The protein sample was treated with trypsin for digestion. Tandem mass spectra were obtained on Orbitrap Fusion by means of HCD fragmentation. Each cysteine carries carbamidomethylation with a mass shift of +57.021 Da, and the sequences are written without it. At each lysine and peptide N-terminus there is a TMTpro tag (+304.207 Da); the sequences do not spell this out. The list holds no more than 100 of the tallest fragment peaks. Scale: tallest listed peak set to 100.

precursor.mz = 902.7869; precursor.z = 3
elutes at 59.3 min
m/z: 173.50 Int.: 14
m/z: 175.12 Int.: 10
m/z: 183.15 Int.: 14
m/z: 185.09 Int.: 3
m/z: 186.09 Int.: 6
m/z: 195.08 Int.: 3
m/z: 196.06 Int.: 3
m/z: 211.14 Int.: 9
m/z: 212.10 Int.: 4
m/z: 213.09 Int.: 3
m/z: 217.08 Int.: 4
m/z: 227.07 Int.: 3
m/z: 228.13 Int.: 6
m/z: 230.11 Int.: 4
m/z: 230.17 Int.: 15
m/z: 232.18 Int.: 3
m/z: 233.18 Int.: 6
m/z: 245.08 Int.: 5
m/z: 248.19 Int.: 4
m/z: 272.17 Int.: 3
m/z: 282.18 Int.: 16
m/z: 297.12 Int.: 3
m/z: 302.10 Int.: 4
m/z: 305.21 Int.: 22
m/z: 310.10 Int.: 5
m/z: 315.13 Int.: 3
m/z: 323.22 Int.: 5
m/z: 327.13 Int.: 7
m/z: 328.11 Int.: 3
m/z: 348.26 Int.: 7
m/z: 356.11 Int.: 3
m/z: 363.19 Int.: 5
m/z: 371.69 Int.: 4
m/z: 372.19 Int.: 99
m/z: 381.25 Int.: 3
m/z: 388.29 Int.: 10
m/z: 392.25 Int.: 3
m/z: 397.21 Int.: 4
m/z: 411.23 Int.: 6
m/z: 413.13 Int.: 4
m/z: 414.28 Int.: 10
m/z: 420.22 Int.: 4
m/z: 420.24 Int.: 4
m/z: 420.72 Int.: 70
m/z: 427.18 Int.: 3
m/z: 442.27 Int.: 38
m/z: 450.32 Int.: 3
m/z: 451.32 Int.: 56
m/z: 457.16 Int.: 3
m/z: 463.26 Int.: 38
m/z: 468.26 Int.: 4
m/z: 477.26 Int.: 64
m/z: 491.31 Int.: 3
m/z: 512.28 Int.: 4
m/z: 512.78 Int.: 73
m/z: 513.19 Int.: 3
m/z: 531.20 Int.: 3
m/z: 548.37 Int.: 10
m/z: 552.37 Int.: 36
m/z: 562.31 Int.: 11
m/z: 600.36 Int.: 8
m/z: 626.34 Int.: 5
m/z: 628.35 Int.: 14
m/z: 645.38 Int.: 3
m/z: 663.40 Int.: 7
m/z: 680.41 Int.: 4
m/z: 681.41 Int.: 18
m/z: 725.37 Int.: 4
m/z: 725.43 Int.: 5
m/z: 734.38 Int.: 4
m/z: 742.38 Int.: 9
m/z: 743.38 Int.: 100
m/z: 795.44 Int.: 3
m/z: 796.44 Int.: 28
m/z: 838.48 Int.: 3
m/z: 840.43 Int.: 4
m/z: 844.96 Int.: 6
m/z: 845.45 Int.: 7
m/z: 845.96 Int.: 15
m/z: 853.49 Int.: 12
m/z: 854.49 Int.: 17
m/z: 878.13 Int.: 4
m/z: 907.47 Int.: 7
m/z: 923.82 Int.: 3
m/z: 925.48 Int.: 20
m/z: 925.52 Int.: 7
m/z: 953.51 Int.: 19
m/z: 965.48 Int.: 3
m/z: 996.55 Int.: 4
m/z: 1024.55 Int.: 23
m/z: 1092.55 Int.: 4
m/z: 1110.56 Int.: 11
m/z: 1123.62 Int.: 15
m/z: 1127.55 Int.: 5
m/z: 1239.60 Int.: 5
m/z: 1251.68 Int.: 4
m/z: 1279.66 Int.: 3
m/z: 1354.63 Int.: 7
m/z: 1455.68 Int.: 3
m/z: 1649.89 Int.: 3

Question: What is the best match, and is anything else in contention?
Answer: HWDPLAVQTDEGQEDETK
Match probability: 0.99
Also possible: -

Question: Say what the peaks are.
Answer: internal PL-CO = 183.15, internal DP-CO = 185.09, internal GQ = 186.09, internal PL = 211.14, internal QT-H2O = 212.10, internal DP = 213.09, internal TD = 217.08, internal DE-H2O = 227.07, internal VQ = 228.13, internal QT = 230.11, internal DE = 245.08, internal PLA = 282.18, internal EGQ-H2O = 297.12, internal DEG = 302.10, tag ion = 305.21, internal EGQ = 315.13, b3-H2O++ = 363.19, b3++ = 372.19, internal PLAV = 381.25, internal DPLA = 397.21, a1 = 414.28, b4++ = 420.72, b1 = 442.27, y1 = 451.32, b5-H2O++ = 468.26, b5++ = 477.26, b6++ = 512.78, y2 = 552.37, b7++ = 562.31, a2 = 600.36, b8++ = 626.34, b2 = 628.35, y3-H2O = 663.40, y3 = 681.41, b3-H2O = 725.37, b10++ = 734.38, b3 = 743.38, y4 = 796.44, b4 = 840.43, y5-H2O = 907.47, y5 = 925.48, a5 = 925.52, b5 = 953.51, a6 = 996.55, b6 = 1024.55, y7-H2O = 1092.55, y7 = 1110.56, b7 = 1123.62, y8 = 1239.60, b8 = 1251.68, y9 = 1354.63, y10 = 1455.68